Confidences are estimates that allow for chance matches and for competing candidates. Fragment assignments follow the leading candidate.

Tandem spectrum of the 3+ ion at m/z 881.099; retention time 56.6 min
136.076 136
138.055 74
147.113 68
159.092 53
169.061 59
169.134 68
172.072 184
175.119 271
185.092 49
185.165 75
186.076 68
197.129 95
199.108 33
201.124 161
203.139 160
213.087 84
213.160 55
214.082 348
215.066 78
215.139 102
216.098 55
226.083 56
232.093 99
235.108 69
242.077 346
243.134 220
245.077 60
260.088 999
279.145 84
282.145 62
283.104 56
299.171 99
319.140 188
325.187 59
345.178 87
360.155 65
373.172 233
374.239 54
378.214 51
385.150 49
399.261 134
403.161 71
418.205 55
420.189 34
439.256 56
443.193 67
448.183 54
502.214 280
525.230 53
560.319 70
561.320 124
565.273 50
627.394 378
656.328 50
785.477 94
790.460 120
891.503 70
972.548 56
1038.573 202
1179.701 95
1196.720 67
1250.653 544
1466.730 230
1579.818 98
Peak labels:
136.076,imm(Y)
172.072,internal NG
175.119,y1
185.092,internal PD-CO
201.124,internal IS
213.087,internal PD
215.139,internal IE-CO
232.093,a2
242.077,b2-H2O
243.134,internal IE
260.088,b2
319.140,internal NGF
325.187,internal PLN
345.178,a3
360.155,internal PDF
373.172,b3
448.183,internal ENGF
502.214,b4
627.394,y5
790.460,y6
891.503,y7
1038.573,y8
1250.653,y10
1466.730,y12
1579.818,y13
Best candidate: [+57.0215]-SDIEIENGFISEPDFTYPLNKR, 75%

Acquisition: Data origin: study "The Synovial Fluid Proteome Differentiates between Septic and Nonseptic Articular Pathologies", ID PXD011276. Source organism: Equus caballus. The study profiles the equine synovial fluid proteome to find protein markers that separate septic from non-septic joint disease, and osteoarthritis from osteochondrosis. Synovial fluid from clinically diagnosed horses and from healthy abattoir joints was compared by label-free quantitative proteomics. The runs here cover the healthy, osteoarthritis and osteochondrosis groups. Recorded for this sample: material: synovial fluid; health: healthy; collection: post mortem, abattoir; extract: ProteoMiner low-abundance protein enrichment, on-bead tryptic digest. The protease used was trypsin. The spectra were recorded on Q Exactive.